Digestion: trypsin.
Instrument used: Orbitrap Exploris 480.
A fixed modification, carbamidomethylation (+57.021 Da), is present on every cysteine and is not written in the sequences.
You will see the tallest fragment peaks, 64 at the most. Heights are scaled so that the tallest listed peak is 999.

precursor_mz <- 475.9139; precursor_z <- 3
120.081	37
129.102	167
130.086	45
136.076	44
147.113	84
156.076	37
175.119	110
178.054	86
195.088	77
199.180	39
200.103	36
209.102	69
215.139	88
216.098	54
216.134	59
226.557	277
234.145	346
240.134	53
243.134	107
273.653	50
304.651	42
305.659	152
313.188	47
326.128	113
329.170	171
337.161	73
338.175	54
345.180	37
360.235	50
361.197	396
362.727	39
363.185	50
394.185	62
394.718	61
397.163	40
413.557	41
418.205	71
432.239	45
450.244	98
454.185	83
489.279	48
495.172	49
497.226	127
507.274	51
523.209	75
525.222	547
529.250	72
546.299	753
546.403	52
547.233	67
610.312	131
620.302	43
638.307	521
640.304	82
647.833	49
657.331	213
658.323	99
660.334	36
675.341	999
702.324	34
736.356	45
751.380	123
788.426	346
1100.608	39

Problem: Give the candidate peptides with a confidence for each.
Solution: MGHAGAIIEGERGK
Confidence: near certain

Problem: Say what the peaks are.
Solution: 129.102 -> y1-H2O, 130.086 -> y1-NH3, 147.113 -> y1, 195.088 -> GH internal, 200.103 -> AGA internal, 209.102 -> HA internal, 215.139 -> IE-CO internal, 243.134 -> IE internal, 273.653 -> y5^2, 313.188 -> AGAI internal, 326.128 -> b3, 329.170 -> y6-H2O^2, 337.161 -> HAGA internal, 338.175 -> y6^2, 360.235 -> y3, 394.718 -> y7^2, 397.163 -> b4, 454.185 -> b5, 489.279 -> y4, 497.226 -> a6, 525.222 -> b6, 546.299 -> y5, 610.312 -> a7, 620.302 -> b7-H2O, 638.307 -> b7, 657.331 -> y6-H2O, 675.341 -> y6, 788.426 -> y7, 1100.608 -> y11

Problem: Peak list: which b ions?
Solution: b3, b4, b5, b6 and b7.

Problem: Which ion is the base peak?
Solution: The peak at m/z 675.341 comes from y6, that is, the last 6 residues (EGERGK), charge 1+.

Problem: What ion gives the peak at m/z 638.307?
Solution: m/z 638.307 corresponds to b7, i.e. the first 7 residues (MGHAGAI), charge 1+.